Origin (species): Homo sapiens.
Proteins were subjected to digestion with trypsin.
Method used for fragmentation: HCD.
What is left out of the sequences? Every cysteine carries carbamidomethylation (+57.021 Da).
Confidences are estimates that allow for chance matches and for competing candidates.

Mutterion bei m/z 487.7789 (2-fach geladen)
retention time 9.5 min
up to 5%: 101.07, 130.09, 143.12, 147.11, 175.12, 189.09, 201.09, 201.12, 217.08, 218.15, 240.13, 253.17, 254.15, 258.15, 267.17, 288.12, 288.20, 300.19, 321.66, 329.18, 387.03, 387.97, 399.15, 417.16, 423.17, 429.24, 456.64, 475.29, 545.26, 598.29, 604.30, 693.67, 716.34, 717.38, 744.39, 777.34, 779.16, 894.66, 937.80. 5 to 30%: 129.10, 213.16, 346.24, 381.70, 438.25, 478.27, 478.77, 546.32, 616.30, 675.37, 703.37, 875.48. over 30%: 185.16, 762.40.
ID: VISEAEKAK
Estimated probability: 0.99
Modified residues: none; Chemical formula: C42H75N11O15; Calculated monoisotopic mass: 973.5444 Da; Precursor error: -1.2 ppm; Intensity explained: 78%; Bond coverage: 8 of 8; Protein: 3-hydroxyisobutyryl-CoA hydrolase, mitochondrial (HIBCH, Q6NVY1); Location: 102-110; Residues whose order the peaks leave open: none
What each peak is: 147.11 = y1 | 218.15 = y2 | 346.24 = y3 | 475.29 = y4 | 546.32 = y5 | 675.37 = y6 | 762.40 = y7 | 381.70 = y7^2 | 875.48 = y8 | 438.25 = y8^2 | 213.16 = b2 | 300.19 = b3 | 129.10 = y1-H2O | 130.09 = y1-NH3 | 201.12 = y2-NH3 | 329.18 = y6-H2O^2 | 744.39 = y7-H2O | 185.16 = a2 | 189.09 = int(SE-CO) | 201.09 = int(EA) | 217.08 = int(SE) | 240.13 = int(EK-H2O) | 258.15 = int(EK) | 288.12 = int(SEA) | 417.16 = int(SEAE)